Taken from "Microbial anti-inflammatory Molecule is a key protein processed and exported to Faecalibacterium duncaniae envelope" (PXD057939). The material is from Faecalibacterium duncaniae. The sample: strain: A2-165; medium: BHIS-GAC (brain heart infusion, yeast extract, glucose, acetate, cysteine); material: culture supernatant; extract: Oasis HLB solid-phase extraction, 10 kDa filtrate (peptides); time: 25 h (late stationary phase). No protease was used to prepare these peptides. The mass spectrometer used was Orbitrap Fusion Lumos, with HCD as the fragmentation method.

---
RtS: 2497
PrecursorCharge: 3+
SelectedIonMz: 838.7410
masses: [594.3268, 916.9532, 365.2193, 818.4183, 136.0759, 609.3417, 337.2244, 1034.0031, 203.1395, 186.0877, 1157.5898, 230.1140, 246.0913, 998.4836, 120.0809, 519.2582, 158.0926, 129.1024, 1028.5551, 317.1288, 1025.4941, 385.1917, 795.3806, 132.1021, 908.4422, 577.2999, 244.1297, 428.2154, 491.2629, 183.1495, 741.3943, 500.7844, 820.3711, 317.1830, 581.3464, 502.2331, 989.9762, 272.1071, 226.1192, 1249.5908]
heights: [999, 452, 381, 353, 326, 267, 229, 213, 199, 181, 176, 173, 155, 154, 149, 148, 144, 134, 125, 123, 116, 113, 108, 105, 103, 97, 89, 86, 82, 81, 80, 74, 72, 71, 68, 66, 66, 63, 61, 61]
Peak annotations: 132.1021 is y1 +L | 203.1395 is y2 +A | 317.1830 is y3 +N | 519.2582 is b5 | 818.4183 is b8 +KGN | 1028.5551 is b10 +PI | 1157.5898 is b11 +E | 916.9532 is b17++ | 998.4836 is b18++ +Y | 1034.0031 is b19++ +A | 502.2331 is b5-NH3 | 908.4422 is b17-NH3++ | 989.9762 is b18-NH3++ | 1025.4941 is b19-NH3++ | 491.2629 is a5 | 158.0926 is NA-CO internal | 186.0877 is NA internal | 246.0913 is MN internal | 317.1288 is AMN internal | 120.0809 is imm. F | 136.0759 is imm. Y
Suggested sequence: FGTNVKGNPIEKNNFGDYAMNAL
Posterior probability: 0.90
Theoretical neutral mass: 2513.2009 Da | Precursor mass error: +0.1 ppm | Cleavages seen: 10 of 22 | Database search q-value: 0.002 | Order not fixed by the main ion series: F1-V5, K6-N8, P9-I10, K12-D17